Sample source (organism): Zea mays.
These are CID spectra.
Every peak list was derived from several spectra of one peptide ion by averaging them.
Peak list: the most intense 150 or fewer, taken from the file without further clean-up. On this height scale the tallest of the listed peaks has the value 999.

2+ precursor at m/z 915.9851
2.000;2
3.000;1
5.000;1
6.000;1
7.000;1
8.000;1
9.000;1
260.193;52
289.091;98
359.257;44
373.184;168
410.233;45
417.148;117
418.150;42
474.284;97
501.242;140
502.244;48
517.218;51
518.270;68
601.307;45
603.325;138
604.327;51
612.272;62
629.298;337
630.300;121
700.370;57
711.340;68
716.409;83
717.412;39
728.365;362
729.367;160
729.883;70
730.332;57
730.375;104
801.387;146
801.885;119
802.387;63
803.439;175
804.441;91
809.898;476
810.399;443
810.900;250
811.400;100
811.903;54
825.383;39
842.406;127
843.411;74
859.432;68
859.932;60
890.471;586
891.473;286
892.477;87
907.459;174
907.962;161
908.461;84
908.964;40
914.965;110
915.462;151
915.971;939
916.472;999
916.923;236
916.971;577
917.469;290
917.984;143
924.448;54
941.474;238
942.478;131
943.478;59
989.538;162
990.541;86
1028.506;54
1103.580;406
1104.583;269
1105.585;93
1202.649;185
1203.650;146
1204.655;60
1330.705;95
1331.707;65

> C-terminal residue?
That is lysine (K).

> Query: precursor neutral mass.
Applying (m/z − 1.00728) × 2 yields 1829.956 Da.

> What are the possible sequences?
IVC(+57.02)QQVNVSSLEDVIK, probability 99%

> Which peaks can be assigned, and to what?
260.193: y2, 359.257: y3, 474.284: y4, 603.325: y5, 716.409: y6, 803.439: y7, 890.471: y8, 989.538: y9, 1103.580: y10, 1202.649: y11, 1330.705: y12, 729.883: y13++, 809.898: y14++, 859.432: y15++, 373.184: b3, 501.242: b4, 629.298: b5, 728.365: b6, 842.406: b7, 941.474: b8, 1028.506: b9, 801.387: y14-NH3++, 612.272: b5-NH3, 711.340: b6-NH3, 825.383: b7-NH3, 924.448: b8-NH3, 601.307: a5, 700.370: a6, 907.459: p-NH3++, 915.971: p++, 289.091: int(C(+57.02)Q), 417.148: int(C(+57.02)QQ), 418.150: int(C(+57.02)QQ) 13C, 502.244: b4 13C, 604.327: y5 13C, 630.300: b5 13C, 717.412: y6 13C, 729.367: b6 13C, 730.375: y13++ 13C, 801.885: y14-NH3++ 13C, 802.387: y14-NH3++ 13C2, 804.441: y7 13C, 810.399: y14++ 13C, 810.900: y14++ 13C2, 811.400: y14++ 13C3, 843.411: b7 13C, 859.932: y15++ 13C, 891.473: y8 13C, 892.477: y8 13C2, 907.962: p-NH3++ 13C, 908.461: p-NH3++ 13C2, 908.964: p-NH3++ 13C3, 916.472: p++ 13C, 916.971: p++ 13C2, 917.469: p++ 13C3, 942.478: b8 13C, 943.478: b8 13C2, 990.541: y9 13C, 1104.583: y10 13C, 1105.585: y10 13C2, 1203.650: y11 13C, 1204.655: y11 13C2, 1331.707: y12 13C

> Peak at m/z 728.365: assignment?
You are looking at b6 at m/z 728.365, which corresponds to the first 6 residues (IVCQQV), charge 1+.

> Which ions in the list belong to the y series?
y2, y3, y4, y5, y6, y7, y8, y9, y10, y11, y12, y13, y14 and y15.

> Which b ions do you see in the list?
b3, b4, b5, b6, b7, b8 and b9.